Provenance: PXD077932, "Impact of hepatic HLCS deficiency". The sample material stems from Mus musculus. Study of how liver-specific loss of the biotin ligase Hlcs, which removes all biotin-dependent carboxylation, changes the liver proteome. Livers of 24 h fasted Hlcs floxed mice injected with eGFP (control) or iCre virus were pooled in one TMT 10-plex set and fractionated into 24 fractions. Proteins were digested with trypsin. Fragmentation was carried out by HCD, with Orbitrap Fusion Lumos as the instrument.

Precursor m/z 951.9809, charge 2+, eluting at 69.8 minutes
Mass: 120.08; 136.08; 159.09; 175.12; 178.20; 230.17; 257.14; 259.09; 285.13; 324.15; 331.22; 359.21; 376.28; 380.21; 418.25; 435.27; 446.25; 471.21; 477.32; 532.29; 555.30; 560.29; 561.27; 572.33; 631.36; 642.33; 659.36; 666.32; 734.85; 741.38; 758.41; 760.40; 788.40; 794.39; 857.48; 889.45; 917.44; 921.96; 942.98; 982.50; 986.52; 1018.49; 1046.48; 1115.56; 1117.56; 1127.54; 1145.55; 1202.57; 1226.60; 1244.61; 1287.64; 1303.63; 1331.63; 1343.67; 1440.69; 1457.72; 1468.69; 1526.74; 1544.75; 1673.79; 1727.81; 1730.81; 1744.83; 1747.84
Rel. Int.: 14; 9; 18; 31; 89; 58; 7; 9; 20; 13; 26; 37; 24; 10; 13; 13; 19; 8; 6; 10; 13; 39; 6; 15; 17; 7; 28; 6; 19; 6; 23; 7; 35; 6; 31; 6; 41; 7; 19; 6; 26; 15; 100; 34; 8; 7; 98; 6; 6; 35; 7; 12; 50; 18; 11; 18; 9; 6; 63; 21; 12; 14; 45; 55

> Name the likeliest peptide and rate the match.
(tmt)-ESNVEEEVWHFLR [firm]

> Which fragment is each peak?
120.08 Imm-F; 159.09 Imm-W; 175.12 y1; 230.17 intact tag; 257.14 int HF-CO; 259.09 int EE; 285.13 int HF; 324.15 int WH; 331.22 a1; 359.21 b1; 418.25 a2; 435.27 y3; 446.25 b2; 471.21 int WHF; 532.29 a3; 555.30 y4-NH3; 560.29 b3; 572.33 y4; 631.36 a4; 642.33 b4-NH3; 659.36 b4; 734.85 b10^2+; 741.38 y5-NH3; 758.41 y5; 760.40 a5; 788.40 b5; 857.48 y6; 889.45 a6; 917.44 b6; 942.98 precursor-H2O^2+; 986.52 y7; 1018.49 a7; 1046.48 b7; 1115.56 y8; 1117.56 a8; 1127.54 b8-H2O; 1145.55 b8; 1226.60 y9-H2O; 1244.61 y9; 1303.63 a9; 1331.63 b9; 1343.67 y10; 1440.69 y11-NH3; 1457.72 y11; 1468.69 b10; 1526.74 y12-H2O; 1544.75 y12

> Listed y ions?
y1, y3, y4, y5, y6, y7, y8, y9, y10, y11 and y12.

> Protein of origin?
Inorganic pyrophosphatase 2, mitochondrial (Ppa2, Q91VM9), residues 317 to 329.